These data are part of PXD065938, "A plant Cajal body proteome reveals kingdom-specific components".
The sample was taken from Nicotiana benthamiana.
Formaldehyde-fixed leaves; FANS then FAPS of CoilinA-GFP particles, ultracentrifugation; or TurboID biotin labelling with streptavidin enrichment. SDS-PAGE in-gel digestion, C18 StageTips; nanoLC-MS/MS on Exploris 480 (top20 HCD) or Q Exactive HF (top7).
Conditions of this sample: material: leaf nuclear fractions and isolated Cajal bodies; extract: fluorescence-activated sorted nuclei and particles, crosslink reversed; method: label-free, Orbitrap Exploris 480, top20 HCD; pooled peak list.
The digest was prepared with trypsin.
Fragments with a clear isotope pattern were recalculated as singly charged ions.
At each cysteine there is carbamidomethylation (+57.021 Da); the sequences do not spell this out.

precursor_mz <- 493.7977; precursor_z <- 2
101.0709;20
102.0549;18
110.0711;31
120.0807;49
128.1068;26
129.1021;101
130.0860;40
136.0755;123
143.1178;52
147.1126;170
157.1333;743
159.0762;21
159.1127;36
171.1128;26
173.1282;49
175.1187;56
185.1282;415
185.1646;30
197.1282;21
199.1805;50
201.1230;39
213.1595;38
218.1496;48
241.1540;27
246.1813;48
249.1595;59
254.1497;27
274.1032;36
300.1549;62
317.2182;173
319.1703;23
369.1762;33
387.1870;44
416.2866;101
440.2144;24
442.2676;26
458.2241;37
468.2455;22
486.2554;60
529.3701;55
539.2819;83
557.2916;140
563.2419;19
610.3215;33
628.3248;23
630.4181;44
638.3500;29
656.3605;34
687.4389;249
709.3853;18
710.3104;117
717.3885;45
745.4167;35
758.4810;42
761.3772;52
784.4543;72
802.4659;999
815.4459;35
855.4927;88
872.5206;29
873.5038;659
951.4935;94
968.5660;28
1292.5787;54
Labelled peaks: y1-H2O (129.1021), y1-NH3 (130.0860), int(VA-CO) (143.1178), y1 (147.1126), a2 (157.1333), int(GT) (159.0762), int(VA) (171.1128), b2 (185.1282), int(LV-CO) (185.1646), int(LV) (213.1595), y2 (246.1813), int(DGT) (274.1032), b3 (300.1549), y3 (317.2182), int(DGTL) (387.1870), y4 (416.2866), b5-H2O (440.2144), b5 (458.2241), y5 (529.3701), y6 (630.4181), y7 (687.4389), y8-H2O (784.4543), y8 (802.4659), y9-H2O (855.4927), y9 (873.5038)
Rank 1: LADGTLVAVK (confidence 0.99)
Modifications: none; Molecular formula: C44H79N11O14; Mass error: +0.1 ppm; Explained intensity: 71%; Bonds covered: 9 of 9; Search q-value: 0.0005